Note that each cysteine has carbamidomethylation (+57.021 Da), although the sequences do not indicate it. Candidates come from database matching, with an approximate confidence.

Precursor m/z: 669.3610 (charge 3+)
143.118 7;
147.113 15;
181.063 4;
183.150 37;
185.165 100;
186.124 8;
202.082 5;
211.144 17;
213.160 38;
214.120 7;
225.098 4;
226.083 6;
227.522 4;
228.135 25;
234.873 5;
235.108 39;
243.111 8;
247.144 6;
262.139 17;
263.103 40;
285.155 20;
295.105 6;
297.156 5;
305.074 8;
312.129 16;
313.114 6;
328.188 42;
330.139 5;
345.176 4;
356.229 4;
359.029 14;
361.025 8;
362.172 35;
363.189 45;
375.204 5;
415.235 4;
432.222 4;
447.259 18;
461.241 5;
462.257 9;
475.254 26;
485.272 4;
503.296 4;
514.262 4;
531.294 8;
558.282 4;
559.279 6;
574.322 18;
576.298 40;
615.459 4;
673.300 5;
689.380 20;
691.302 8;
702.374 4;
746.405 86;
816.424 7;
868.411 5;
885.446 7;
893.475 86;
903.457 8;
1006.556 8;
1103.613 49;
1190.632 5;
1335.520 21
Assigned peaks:
y1+ +K 147.113
y2+ +D 262.139
y3+ +T 363.189
y4+ +V 462.257
y5+ +N 576.298
y6+ +L 689.380
y7+ +G 746.405
y8+ +F 893.475
y9+ +L 1006.556
y10+ +P 1103.613
y11+ +S 1190.632
b2+ +LV 213.160
b3+ +D 328.188
b4+ +F 475.254
b5+ +V 574.322
b6+ +Q 702.374
b7+ +N 816.424
b8+ +S 903.457
y3-H2O+ 345.176
y5-H2O+ 558.282
y5-NH3+ 559.279
b8-H2O+ 885.446
a2+ 185.165
a4+ 447.259
int. PL-CO 183.150
int. NV-CO 186.124
int. NS 202.082
int. PL 211.144
int. NV 214.120
int. VQ 228.135
int. DF-CO 235.108
int. FV 247.144
int. DF 263.103
int. GLN 285.155
int. QNS-H2O 312.129
int. QNS 330.139
int. VDF 362.172
int. FVQ 375.204
int. PLFG 415.235
int. FGLN 432.222
int. VDFV 461.241
First choice: LVDFVQNSPLFGLNVTDK
Confidence in the match: 99%
Modifications: none
Chemical formula: C92H144N22O28
Calculated mass: 2005.0520 Da
Matched intensity: 86%
Bond coverage: 16 of 17
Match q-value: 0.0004
Protein match: tRNA-binding domain-containing protein (SMACR_01042, A0A8S8ZTN3)
Location: 90-107
Organism: Sordaria macrospora
Stretches of unproven order: L1-V2

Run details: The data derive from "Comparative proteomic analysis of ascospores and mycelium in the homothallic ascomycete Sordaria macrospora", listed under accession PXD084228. Sample origin: Sordaria macrospora. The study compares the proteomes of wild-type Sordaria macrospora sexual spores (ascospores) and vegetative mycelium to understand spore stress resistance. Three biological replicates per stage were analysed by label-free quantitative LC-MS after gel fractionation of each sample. Conditions of this sample: genotype: wild type; medium: SWG medium. Protease: trypsin. Run on Q Exactive HF, fragmented with HCD.